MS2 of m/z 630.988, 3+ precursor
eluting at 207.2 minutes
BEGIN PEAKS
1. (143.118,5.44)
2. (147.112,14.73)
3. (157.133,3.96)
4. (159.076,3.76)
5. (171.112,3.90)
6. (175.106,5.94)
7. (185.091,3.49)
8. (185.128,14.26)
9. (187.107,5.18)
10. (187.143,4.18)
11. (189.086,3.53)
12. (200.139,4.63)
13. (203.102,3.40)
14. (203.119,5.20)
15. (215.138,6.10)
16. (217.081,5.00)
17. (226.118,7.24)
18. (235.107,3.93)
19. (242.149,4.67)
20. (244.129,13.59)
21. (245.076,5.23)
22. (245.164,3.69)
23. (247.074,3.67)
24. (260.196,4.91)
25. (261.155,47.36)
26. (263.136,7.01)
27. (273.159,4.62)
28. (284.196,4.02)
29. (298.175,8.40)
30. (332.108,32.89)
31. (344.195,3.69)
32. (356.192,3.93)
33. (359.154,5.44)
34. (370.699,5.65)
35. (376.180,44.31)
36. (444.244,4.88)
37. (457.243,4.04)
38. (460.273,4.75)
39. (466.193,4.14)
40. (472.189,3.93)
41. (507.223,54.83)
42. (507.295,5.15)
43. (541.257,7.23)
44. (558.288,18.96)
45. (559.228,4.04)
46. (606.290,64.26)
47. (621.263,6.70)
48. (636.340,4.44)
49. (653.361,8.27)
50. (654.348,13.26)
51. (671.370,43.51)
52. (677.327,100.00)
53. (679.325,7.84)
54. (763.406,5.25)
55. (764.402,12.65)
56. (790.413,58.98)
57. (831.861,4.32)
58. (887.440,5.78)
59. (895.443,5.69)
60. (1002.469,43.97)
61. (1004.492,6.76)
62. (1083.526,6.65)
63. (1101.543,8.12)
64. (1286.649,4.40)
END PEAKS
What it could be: {"TTLQNISEDVLAVMDNK": "99%"}
Modified residues: none
Molecular formula: C79H135N21O30S
Theoretical neutral mass: 1889.9404 Da
Backbone bonds with an ion: 14 of 16
Source protein: Cytoskeleton-associated protein 5 (CKAP5, Q14008)
Observed mass: 1889.942 Da
Order not fixed by the main ion series: L3-Q4, S7-E8
Labelled peaks: 143.12 -> int AV-CO | 147.11 -> y1 | 157.13 -> int LA-CO | 171.11 -> int AV | 175.11 -> a2 | 185.09 -> b2-H2O | 185.13 -> int LA | 187.14 -> int TL-CO | 189.09 -> int SE-CO | 203.10 -> b2 | 215.14 -> int TL | 217.08 -> int SE | 242.15 -> int LQ | 244.13 -> y2-NH3 | 245.08 -> int ED | 247.07 -> int MD | 261.16 -> y2 | 284.20 -> int VLA | 298.18 -> b3-H2O | 332.11 -> int SED | 356.19 -> int LQN | 359.15 -> y3-NH3 | 376.18 -> y3 | 444.24 -> b4 | 457.24 -> int TLQN | 507.22 -> y4 | 541.26 -> b5-NH3 | 558.29 -> b5 | 606.29 -> y5 | 653.36 -> b6-H2O | 654.35 -> b6-NH3 | 671.37 -> b6 | 677.33 -> y6 | 790.41 -> y7 | 887.44 -> b8 | 895.44 -> y16^2 | 1002.47 -> b9 | 1083.53 -> b10-H2O | 1101.54 -> b10

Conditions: The sample originates from Homo sapiens. Sample details: strain: K562; treatment: none (nuclear proteome); extract: nuclear extract, FASP digest; method: label-free, SAX fractionation; fraction: SAX pH 3. The technique used to fragment the peptides was HCD.